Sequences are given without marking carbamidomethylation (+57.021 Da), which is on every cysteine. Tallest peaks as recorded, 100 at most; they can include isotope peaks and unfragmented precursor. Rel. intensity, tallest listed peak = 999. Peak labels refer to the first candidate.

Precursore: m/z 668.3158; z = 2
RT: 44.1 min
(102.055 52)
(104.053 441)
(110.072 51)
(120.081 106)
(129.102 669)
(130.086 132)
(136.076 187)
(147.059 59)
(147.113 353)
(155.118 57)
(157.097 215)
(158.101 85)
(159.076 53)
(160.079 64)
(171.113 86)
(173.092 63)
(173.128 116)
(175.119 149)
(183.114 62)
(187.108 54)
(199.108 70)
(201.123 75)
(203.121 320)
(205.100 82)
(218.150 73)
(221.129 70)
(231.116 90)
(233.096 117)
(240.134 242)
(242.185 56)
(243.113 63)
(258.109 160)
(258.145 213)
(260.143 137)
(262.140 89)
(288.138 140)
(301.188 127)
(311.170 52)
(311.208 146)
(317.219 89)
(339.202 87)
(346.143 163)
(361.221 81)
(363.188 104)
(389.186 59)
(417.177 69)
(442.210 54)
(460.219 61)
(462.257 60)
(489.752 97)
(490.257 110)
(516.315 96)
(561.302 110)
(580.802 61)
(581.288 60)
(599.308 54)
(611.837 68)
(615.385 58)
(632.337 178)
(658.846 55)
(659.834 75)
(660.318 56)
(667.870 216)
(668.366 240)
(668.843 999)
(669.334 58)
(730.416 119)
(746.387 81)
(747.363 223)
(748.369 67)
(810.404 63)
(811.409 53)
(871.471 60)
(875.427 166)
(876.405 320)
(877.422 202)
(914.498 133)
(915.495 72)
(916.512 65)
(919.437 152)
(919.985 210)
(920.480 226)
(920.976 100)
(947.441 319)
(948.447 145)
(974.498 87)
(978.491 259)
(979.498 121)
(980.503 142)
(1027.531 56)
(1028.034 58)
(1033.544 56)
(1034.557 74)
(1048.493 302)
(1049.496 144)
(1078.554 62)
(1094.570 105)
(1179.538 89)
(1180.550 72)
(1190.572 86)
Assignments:
102.055 imm(E)
104.053 imm(M)
129.102 a2
157.097 b2
175.119 y1
258.109 int(DAA)
260.143 a3
288.138 b3
361.221 y3
389.186 b4
442.210 b5-H2O
460.219 b5
490.257 y4
561.302 y5
632.337 y6
747.363 y7
748.369 y7 13C
876.405 y8
947.441 y9
948.447 y9 13C
1048.493 y10
1049.496 y10 13C
1179.538 y11
1180.550 y11 13C
Candidate: GVMTAEDAAESVR, 0.99
Mods: none; Molecular formula: C53H90N16O22S; Calculated mass: 1334.6136 Da; Error: +2.6 ppm; Intensity explained: 32%; Source protein: Glycolate Oxidase (GOX, D8LDI6); Position in protein: 261-273; Measured neutral mass: 1334.617 Da; Residues the ladder does not order: G1-V2, S11-V12

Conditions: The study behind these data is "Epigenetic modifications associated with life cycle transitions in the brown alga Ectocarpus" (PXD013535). The sample comes from Ectocarpus siliculosus. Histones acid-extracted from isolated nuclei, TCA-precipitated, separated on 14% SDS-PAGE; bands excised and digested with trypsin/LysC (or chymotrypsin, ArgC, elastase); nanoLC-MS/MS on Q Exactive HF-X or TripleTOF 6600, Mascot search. The sample: strain: Ec32; material: histones from isolated nuclei; extract: acid-extracted histones, SDS-PAGE gel band, protease digest. Enzyme: trypsin. Spectra were acquired by HCD fragmentation; the instrument was Q Exactive HF-X.